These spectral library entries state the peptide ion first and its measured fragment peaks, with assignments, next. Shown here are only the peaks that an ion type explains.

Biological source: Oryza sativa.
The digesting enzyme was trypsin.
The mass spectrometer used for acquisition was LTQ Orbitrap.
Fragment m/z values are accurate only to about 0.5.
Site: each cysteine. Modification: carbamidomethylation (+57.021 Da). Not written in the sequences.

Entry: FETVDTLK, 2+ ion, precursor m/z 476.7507
147.21,2 "y(1)"
249.13,17 "a(2)"
260.23,2 "y(2)"
277.10,25 "b(2)"
361.43,2 "y(3)"
378.26,3 "b(3)"
458.22,7 "y(4)-H2O"
458.98,10 "b(4)-H2O or y(4)-NH3"
467.73,100 "prec-H2O^2"
575.35,5 "y(5)"
676.30,70 "y(6)"
787.38,5 "y(7)-H2O"
805.36,4 "y(7)"
Posterior probability: 99%

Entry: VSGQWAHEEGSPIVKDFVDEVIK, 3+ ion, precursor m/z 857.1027
372.32,26 "b(4)"
488.26,29 "y(4)"
547.14,21 "y(9)^2"
624.49,24 "b(12)-H2O^2"
701.67,41 "y(12)^2"
733.77,56 "y(19)^3"
773.49,29 "y(14)^2"
824.50,59 "y(22)^3"
837.92,41 "y(15)^2"
878.43,24 "b(8)-NH3"
893.56,29 "y(16)-H2O^2"
962.04,21 "y(17)-H2O^2"
964.61,99 "y(8)"
965.56,58 "y(8) isotope"
970.98,100 "y(17)^2"
1006.69,70 "y(18)^2"
1024.37,38 "b(9)"
1041.97,68 "b(19)^2"
1092.76,41 "y(9)"
1099.91,36 "y(19)^2"
1150.71,23 "b(11)-H2O"
1191.70,40 "y(10)"
1192.82,32 "y(10) isotope"
1212.23,39 "b(22)^2"
1477.96,27 "b(14)"
Posterior probability: 99%

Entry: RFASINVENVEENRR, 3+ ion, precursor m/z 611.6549
223.25,24 "y(3)^2"
287.62,13 "y(4)^2"
401.87,5 "y(6)^2"
458.97,100 "y(7)^2"
462.32,6 "b(4)"
573.07,6 "y(9)^2"
574.33,5 "y(4)"
575.34,16 "b(5)"
672.32,6 "b(6)-NH3"
689.39,36 "b(6)"
690.44,12 "b(6) isotope"
729.84,5 "y(12)^2"
765.32,25 "y(13)^2"
771.37,5 "b(7)-NH3"
788.39,20 "b(7)"
789.25,6 "b(7) isotope"
821.25,8 "b(14)-H2O^2 or b(14)-NH3^2"
830.16,38 "b(14)^2"
838.88,60 "y(14)^2"
899.38,14 "y(7)-NH3 or b(8)-H2O"
900.48,15 "b(8)-NH3"
917.48,46 "b(8)"
918.49,13 "b(8) isotope"
1028.47,8 "y(8)-NH3"
1031.45,10 "b(9)"
1032.43,8 "b(9) isotope"
1259.67,10 "b(11)"
1260.60,8 "b(11) isotope"
1388.66,12 "b(12)"
1389.75,7 "b(12) isotope"
Posterior probability: 99%

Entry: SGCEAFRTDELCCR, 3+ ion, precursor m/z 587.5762
304.96,12 "b(3) or y(4)^2"
434.16,4 "b(4)"
495.39,24 "y(3)"
505.27,8 "b(5)"
512.70,10 "b(9)^2"
539.79,71 "y(12)^3"
555.31,30 "y(8)^2"
577.22,11 "b(10)^2"
608.27,14 "y(4)"
628.97,72 "y(9)^2"
634.04,19 "b(11)^2"
664.52,79 "y(10)^2"
729.11,100 "y(11)^2"
737.38,11 "y(5)"
808.82,31 "y(12)^2"
837.44,6 "y(13)^2"
852.39,4 "y(6)"
Posterior probability: 99%